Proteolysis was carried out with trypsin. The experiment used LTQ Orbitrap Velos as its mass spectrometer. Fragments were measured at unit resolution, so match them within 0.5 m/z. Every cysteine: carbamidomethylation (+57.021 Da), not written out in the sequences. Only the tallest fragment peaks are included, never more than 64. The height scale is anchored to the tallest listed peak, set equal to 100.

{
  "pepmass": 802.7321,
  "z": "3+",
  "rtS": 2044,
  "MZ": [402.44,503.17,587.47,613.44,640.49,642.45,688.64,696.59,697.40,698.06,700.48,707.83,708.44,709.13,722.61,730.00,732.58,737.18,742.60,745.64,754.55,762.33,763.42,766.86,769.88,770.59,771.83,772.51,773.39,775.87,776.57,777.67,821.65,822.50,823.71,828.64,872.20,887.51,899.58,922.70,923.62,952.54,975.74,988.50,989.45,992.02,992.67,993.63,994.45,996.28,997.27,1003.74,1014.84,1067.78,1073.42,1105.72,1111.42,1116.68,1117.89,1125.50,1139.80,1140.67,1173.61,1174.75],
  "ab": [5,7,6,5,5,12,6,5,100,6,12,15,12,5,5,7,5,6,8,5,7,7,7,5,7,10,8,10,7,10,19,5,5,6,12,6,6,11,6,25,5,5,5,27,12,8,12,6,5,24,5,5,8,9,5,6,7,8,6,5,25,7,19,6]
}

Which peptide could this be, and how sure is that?
  KGTEFTVNDLQGKTSCHTGLGR, very strong, 99%

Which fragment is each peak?
988.50 y9, 922.70 y17++, 1139.80 y21++, 996.28 y18++, 1173.61 y11, 707.83 y13++ or y19+++, 642.45 y12-H2O++, 992.67 b9, 989.45 y9 iso1, 887.51 y8, 763.42 b7, 587.47 y11++, 993.63 b9 iso1, 1174.75 y11 iso1, 872.20 y16++, 1105.72 b10, 822.50 y15++, 952.54 b17++, 640.49 y6, 402.44 y4

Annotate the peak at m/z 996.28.
That peak, m/z 996.28, is y18++: the last 18 residues (FTVNDLQGKTSCHTGLGR), charge 2+.

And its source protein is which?
Ovotransferrin (P02789), residues 119 to 140 (shared; other genes: 2).

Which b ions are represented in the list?
b7, b9, b10 and b17.

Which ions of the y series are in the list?
y4, y6, y8, y9, y11, y15, y16, y17, y18 and y21.